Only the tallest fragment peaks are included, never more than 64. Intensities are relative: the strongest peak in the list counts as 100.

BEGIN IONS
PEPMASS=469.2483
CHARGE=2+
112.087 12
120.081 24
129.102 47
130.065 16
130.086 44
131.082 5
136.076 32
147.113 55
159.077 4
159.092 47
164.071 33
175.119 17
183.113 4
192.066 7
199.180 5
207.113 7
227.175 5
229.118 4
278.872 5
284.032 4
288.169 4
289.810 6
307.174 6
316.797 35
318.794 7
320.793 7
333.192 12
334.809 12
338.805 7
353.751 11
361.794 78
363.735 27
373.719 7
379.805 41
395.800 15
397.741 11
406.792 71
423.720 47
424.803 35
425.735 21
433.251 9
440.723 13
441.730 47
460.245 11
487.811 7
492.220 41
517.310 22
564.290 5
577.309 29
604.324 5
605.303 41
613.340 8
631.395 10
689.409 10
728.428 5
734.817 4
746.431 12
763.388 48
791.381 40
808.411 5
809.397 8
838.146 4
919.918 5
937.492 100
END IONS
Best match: [Formyl]-YGSRLWK (prob. 90%)
Mods: formylation on the N-terminus; Monoisotopic mass: 936.4818 Da; Precursor mass error: +0.3 ppm; Intensity explained: 48%; Precursor neutral mass: 936.482 Da
Explained peaks: 112.087 [Imm-R-NH3], 129.102 [y1-H2O], 130.086 [y1-NH3], 136.076 [Imm-Y], 147.113 [y1], 159.092 [Imm-W], 164.071 [a1], 192.066 [b1], 333.192 [y2], 373.719 [y6 2+], 460.245 [p-H2O 2+], 492.220 [b4], 577.309 [a5], 605.303 [b5], 689.409 [y5], 746.431 [y6], 763.388 [a6], 791.381 [b6], 937.492 [p]

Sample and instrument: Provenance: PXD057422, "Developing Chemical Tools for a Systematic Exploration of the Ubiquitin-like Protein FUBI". The origin of the sample is Homo sapiens. Sample details: strain: HEK293T; material: cell lysate pulldown; extract: neutravidin affinity pulldown. Proteolysis: trypsin. Mass spectrometer used: Orbitrap Exploris 480. Multiply charged fragments may be listed at their singly charged m/z, since the data were charge-deconvoluted.